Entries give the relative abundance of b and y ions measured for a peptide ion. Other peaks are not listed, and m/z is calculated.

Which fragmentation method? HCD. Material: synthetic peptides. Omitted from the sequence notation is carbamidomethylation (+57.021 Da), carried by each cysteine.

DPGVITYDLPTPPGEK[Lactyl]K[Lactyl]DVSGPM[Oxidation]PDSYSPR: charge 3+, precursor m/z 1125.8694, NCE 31
(1127.5599 100.0) b(20)^2 / (968.4142 48.4) y(8)
(821.3788 20.3) y(7) / (175.1190 17.7) y(1)
(1209.5205 13.9) y(11) / (369.1768 13.6) b(4)
(1172.5834 12.9) b(11) / (1102.5125 12.6) y(19)^2
(272.1717 12.0) y(2) / (609.2991 11.6) y(5)
(359.2037 11.5) y(3) / (533.2371 9.7) y(9)^2
(1122.4884 9.0) y(10) / (974.4829 8.0) b(9)
(1423.6158 5.8) y(13) / (912.4276 5.7) y(15)^2
(561.7479 5.1) y(10)^2 / (213.0870 4.8) b(2)
(605.2639 4.3) y(11)^2 / (1552.7529 4.2) b(15)
(482.2609 4.0) b(5) / (522.2671 3.7) y(4)
(1623.7319 3.0) y(14) / (1952.8906 2.8) y(16)
(270.1085 2.5) b(3) / (1065.4669 2.5) y(9)
(1201.5626 1.8) y(21)^2 / (1553.7499 1.5) y(27)^2
(583.3086 1.1) b(6) / (1204.5970 1.0) b(22)^2
(1366.6890 0.7) b(13) / (1053.9861 0.5) y(18)^2
(724.3260 0.3) y(6)

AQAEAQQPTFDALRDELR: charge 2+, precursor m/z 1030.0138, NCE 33
(872.4948 100.0) y(7) / (288.2030 86.3) y(2)
(417.2456 69.7) y(3) / (175.1190 61.8) y(1)
(830.4261 59.0) y(14)^2 / (200.1030 53.9) b(2)
(1642.7820 45.0) b(15) / (400.1827 37.9) b(4)
(1771.8246 32.5) b(16) / (1332.6907 28.9) y(11)
(271.1401 27.2) b(3) / (666.8489 24.0) y(11)^2
(599.2784 23.9) b(6) / (727.3369 22.0) b(7)
(471.2198 20.8) b(5) / (930.4659 19.6) y(16)^2
(532.2725 19.1) y(4) / (730.8782 11.6) y(12)^2
(1884.9087 9.9) b(17) / (1187.5327 8.8) b(11)
(1527.7550 7.6) b(14) / (994.4952 4.9) y(17)^2
(894.9474 4.7) y(15)^2 / (688.3737 4.3) y(5)
(794.9075 4.1) y(13)^2 / (1134.5902 4.0) y(9)
(987.5218 3.8) y(8)

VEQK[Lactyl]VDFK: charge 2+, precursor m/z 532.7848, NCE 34
(294.1812 100.0) y(2) / (409.2082 49.9) y(3)
(147.1128 49.0) y(1) / (357.1768 27.8) b(3)
(557.2930 25.1) b(4) / (229.1183 6.7) b(2)

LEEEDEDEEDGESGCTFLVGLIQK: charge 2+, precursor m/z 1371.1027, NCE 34
(558.3610 100.0) y(5) / (275.1714 36.1) y(2)
(657.4294 35.9) y(6) / (243.1339 33.2) b(2)
(388.2554 27.5) y(3) / (770.5134 25.0) y(7)
(372.1765 19.2) b(3) / (1322.7137 17.2) y(12)
(745.2886 14.6) b(6) / (1235.6816 11.8) y(11)
(501.2191 11.2) b(4) / (616.2460 9.6) b(5)
(501.3395 9.3) y(4) / (1508.7777 9.2) y(14)
(1018.6295 9.1) y(9)

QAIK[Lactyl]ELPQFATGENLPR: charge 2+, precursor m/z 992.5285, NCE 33
(1229.6273 100.0) y(11) / (1342.7114 13.6) y(12)
(857.4476 12.0) y(8) / (272.1717 10.3) y(2)
(1004.5160 9.6) y(9) / (786.4105 8.6) y(7)
(313.1870 8.0) b(3) / (1471.7540 7.5) y(13)
(685.3628 6.6) y(6) / (615.3173 5.6) y(11)^2
(499.2987 4.7) y(4) / (905.4727 3.5) b(16)^2
(1132.5746 3.3) y(10) / (175.1190 3.0) y(1)
(671.8593 2.2) y(12)^2 / (385.2558 1.8) y(3)
(628.3413 1.4) y(5) / (566.7909 0.5) y(10)^2

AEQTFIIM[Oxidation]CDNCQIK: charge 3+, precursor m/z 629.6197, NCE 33
(147.1128 100.0) y(1) / (690.3457 91.8) b(6)
(655.7987 60.8) y(10)^2 / (201.0870 38.5) b(2)
(803.4298 25.2) b(7) / (260.1969 9.5) y(2)

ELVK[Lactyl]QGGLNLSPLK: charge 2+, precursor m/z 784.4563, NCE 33
(784.4199 100.0) b(7) / (147.1128 18.3) y(1)
(898.5356 17.9) y(9) / (243.1339 14.1) b(2)
(357.2496 12.2) y(3) / (260.1969 11.9) y(2)
(1026.5942 10.3) y(10) / (1226.7103 8.7) y(11)
(444.2816 6.2) y(4) / (1308.7158 4.9) b(12)
(1325.7787 3.4) y(12) / (841.5142 3.0) y(8)
(671.4086 2.5) y(6) / (342.2024 1.8) b(3)
(557.3657 1.7) y(5)

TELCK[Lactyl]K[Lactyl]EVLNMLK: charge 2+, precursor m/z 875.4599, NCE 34
(231.0975 100.0) b(2) / (147.1128 95.6) y(1)
(1046.5914 56.4) y(8) / (618.3643 53.1) y(5)
(846.4753 48.1) y(7) / (260.1969 42.1) y(2)
(1246.7075 34.0) y(9) / (717.4327 28.8) y(6)

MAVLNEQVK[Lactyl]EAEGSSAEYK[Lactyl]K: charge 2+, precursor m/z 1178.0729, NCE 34
(203.0849 100.0) b(2) / (302.1533 73.3) b(3)
(347.2289 71.7) y(2) / (510.2922 54.9) y(3)
(941.4575 44.6) y(8) / (1471.7097 40.6) b(13)
(797.4039 29.3) y(6) / (639.3348 27.0) y(4)
(1141.5371 26.5) y(10) / (1270.5797 24.5) y(11)
(1470.6958 19.6) y(12) / (710.3719 17.7) y(5)
(885.4499 16.3) b(8) / (147.1128 15.4) y(1)
(658.3229 13.9) b(6) / (884.4360 10.2) y(7)
(1070.5000 9.5) y(9) / (415.2374 9.0) b(4)